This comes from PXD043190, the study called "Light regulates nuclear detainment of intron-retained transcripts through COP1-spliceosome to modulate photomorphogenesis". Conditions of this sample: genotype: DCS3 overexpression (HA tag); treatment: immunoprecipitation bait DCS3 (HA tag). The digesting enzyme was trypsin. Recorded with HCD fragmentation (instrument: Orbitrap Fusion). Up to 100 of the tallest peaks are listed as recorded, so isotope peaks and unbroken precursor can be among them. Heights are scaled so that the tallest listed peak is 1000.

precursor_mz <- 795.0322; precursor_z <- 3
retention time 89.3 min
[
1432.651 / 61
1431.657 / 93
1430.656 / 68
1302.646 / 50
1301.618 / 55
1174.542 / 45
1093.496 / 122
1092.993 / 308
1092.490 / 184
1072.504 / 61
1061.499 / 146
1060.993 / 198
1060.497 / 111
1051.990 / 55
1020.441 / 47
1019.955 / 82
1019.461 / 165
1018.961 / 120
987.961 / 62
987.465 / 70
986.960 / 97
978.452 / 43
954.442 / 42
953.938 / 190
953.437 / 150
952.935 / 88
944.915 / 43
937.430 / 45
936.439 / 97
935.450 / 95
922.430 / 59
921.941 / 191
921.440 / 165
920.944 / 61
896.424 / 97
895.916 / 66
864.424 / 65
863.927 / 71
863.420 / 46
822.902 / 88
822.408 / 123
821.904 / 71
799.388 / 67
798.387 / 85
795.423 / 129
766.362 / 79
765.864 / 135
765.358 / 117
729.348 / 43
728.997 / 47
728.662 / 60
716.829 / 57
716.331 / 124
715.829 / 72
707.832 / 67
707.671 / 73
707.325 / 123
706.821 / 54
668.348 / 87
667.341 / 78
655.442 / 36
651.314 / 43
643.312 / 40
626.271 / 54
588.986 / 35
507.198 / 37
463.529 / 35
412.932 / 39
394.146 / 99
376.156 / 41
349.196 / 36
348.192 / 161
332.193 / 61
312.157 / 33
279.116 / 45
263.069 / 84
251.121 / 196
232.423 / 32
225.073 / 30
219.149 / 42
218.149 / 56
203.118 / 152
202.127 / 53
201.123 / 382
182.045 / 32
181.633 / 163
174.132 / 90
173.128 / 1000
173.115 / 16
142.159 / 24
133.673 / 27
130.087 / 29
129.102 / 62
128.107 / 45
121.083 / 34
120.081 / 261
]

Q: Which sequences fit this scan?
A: {"TVFMDM[+15.9949]LVEQTHHMSTFNAK": 0.90, "TVFM[+15.9949]DMLVEQTHHMSTFNAK": 0.10}
Localization is not certain.

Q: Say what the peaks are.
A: y(2) 218.149; y(3) 332.193; y(6) 667.341; y(7) 798.387; y(8) 935.450; y(9) 1072.504; y(11) 1301.618; y(11)^2 651.314; y(12) 1430.656; y(12)^2 715.829; y(13)^2 765.358; y(14)^2 821.904; b(2) 201.123; b(3) 348.192; b(8) 953.437; b(16)^2 952.935; y(1)-H2O 129.102; y(1)-NH3 130.087; y(12)-H2O^2 706.821; y(12)-NH3^2 707.325; b(12)-NH3 1431.657; b(12)-NH3^2 716.331; a(2) 173.128; internal FM-CO 251.121; internal DM[+15.9949] 263.069; internal FM 279.116; internal DM[+15.9949]L 376.156; internal FMD 394.146; internal MDM[+15.9949]L 507.198; Imm-F 120.081; Imm-F M+1 121.083; a(2) M+1 174.132; b(2) M+1 202.127; b(3) M+1 349.196; y(12)-NH3^2 M+1 707.832; b(12)-NH3^2 M+1 716.829; y(13)^2 M+1 765.864; y(13)^2 M+2 766.362; y(7) M+1 799.388; y(14)^2 M+1 822.408; b(8) M+1 954.442; b(12)-NH3 M+1 1432.651

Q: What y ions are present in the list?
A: y2, y3, y6, y7, y8, y9, y11, y12, y13 and y14.

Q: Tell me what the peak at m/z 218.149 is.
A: The ion y(2) gives the peak at m/z 218.149; it corresponds to the last 2 residues (AK), charge 1+.

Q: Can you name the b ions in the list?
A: b2, b3, b8 and b16.